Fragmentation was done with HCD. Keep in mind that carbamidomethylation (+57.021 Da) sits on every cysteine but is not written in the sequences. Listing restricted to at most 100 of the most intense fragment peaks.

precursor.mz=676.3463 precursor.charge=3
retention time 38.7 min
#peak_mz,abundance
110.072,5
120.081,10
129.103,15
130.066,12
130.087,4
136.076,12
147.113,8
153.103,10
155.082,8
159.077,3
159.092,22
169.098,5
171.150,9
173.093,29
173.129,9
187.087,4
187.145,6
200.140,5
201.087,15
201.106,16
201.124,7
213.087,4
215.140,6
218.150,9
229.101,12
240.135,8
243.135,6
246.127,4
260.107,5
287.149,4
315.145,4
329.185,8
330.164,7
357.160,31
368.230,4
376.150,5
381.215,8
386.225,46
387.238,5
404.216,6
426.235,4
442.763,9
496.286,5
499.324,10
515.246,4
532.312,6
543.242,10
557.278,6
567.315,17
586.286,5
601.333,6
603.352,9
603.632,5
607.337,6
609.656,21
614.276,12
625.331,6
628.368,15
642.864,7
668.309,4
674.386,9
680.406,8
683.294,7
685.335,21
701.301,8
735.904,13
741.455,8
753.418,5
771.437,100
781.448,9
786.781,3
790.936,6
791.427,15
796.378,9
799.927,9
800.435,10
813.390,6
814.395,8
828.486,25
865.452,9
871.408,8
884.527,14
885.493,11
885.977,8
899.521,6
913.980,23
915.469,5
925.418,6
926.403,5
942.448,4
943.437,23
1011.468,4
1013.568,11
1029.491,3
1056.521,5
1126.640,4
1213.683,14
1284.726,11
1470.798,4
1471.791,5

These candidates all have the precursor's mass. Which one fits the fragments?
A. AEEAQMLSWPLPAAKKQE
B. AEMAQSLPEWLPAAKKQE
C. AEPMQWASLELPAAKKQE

C; AEPMQWASLELPAAKKQE. Per candidate, the matched b and y ions number 10 for A, 10 for B and 20 for C.

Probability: 99%
Peak assignments:
mz,ion
771.437,y7
386.225,y7 2+
357.160,int PMQ
173.093,a2
913.980,y16 2+
159.092,imm W
609.656,y16 3+
791.427,y14-NH3 2+
201.087,b2
884.527,y8
1213.683,y11
735.904,y13 2+
614.276,int PMQWA
1013.568,y9
1284.726,y12
543.242,int PMQW
800.435,y14 2+ isotope
674.386,y6
603.352,y5
799.927,y14 2+
442.763,y8 2+
865.452,y15 2+
240.135,int PAA
329.185,y6-NH3 2+
330.164,int SLE
642.864,y12 2+
532.312,y4
404.216,y3
607.337,y11 2+
790.936,y14-H2O 2+
753.418,y7-H2O
1471.791,y13 isotope
368.230,int PAAK
1126.640,y10
1470.798,y13